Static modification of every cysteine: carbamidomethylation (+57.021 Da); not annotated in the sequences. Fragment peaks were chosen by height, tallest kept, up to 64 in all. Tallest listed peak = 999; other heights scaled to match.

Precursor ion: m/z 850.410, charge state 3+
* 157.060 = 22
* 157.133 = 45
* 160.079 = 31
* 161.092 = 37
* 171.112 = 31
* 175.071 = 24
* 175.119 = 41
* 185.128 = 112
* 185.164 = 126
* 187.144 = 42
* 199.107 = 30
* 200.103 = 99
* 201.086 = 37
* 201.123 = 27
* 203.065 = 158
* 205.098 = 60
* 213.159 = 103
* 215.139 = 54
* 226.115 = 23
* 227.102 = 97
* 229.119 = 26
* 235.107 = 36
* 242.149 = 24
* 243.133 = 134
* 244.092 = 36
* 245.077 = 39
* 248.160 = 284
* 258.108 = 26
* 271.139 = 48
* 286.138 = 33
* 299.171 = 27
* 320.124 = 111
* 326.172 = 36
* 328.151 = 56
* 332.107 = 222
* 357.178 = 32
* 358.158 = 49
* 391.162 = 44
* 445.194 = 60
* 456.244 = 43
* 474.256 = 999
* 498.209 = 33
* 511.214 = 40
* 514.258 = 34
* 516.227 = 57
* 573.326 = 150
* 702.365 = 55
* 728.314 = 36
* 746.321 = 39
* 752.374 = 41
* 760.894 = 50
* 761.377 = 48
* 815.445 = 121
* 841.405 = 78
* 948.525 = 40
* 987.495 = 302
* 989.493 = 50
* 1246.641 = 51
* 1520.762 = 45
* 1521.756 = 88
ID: SDELAETIEAFGDALGDLEVPETK, 90%
Formula: C110H173N25O44; Calculated mass: 2548.2068 Da; Intensity explained: 76%; Bonds covered: 11 of 23; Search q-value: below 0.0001; Protein match: ABC-three component systems C-terminal domain-containing protein (SPO1234, Q5LU24); Neutral mass: 2548.208 Da
Assignments: internal LA-CO (157.133), internal LG (171.112), a2 (175.071), internal LA (185.128), internal TI-CO (187.144), internal PE-CO (199.107), internal AE (201.086), b2 (203.065), internal FG (205.098), internal TI (215.139), internal PE (227.102), y4-NH3++ (229.119), internal ALG (242.149), internal EL (243.133), internal GDA (244.092), internal DE (245.077), y2 (248.160), internal LGD (286.138), internal FGD (320.124), internal EVP (326.172), internal PET (328.151), b3 (332.107), internal GDAL (357.178), internal DEL (358.158), internal AFGD (391.162), b4 (445.194), y4-H2O (456.244), y4 (474.256), b5 (516.227), y5 (573.326), y6 (702.365), b7-H2O (728.314), b7 (746.321), y7 (815.445), b8-H2O (841.405), y9 (987.495)

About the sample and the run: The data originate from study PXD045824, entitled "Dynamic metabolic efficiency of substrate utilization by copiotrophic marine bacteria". The study covers Alteromonas macleodii and Ruegeria pomeroyi DSS-3. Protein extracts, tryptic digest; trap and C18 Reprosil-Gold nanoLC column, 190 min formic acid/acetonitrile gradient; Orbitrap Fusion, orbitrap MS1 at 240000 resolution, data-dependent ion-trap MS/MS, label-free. The sample: strain: DSS-3; material: cells; medium: acetate. Protease: trypsin. Instrument used: Orbitrap Fusion.